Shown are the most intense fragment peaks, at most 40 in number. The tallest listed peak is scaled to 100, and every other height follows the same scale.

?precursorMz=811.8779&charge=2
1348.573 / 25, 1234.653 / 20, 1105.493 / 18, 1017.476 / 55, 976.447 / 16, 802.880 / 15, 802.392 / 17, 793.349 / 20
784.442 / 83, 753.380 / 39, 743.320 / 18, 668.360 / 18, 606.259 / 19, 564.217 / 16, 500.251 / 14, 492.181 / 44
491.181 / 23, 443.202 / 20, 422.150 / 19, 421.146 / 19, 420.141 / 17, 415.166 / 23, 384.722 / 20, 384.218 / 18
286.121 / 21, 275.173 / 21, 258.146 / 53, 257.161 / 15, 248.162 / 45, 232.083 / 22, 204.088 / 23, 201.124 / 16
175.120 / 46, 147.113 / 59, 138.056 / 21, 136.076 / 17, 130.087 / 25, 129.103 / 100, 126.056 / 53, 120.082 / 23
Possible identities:
* M(ox)LAE(-h2o)YPTTAEQDQK: 0.40
Interpreted peaks: 147.113 is y1 | 275.173 is y2 | 1017.476 is y9 | 443.202 is b4 | 606.259 is b5 | 976.447 is b9 | 1105.493 is b10 | 1348.573 is b12 | 129.103 is y1-H2O | 130.087 is y1-NH3 | 257.161 is y2-H2O | 258.146 is y2-NH3 | 500.251 is y4-H2O | 802.880 is precursor-H2O²⁺ | 136.076 is imm(Y)

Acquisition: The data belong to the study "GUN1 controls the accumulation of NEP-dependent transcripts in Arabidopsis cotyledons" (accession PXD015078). In terms of species, the sample is from Arabidopsis thaliana. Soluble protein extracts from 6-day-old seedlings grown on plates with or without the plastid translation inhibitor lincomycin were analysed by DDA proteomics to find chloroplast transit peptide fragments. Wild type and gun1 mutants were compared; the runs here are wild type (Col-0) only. Sample details: strain: Col-0; genotype: wild type; material: seedlings (cotyledons); treatment: lincomycin; time: 6 days after sowing; extract: soluble protein fraction. The sample was digested using trypsin. The mass spectrometer was Q Exactive.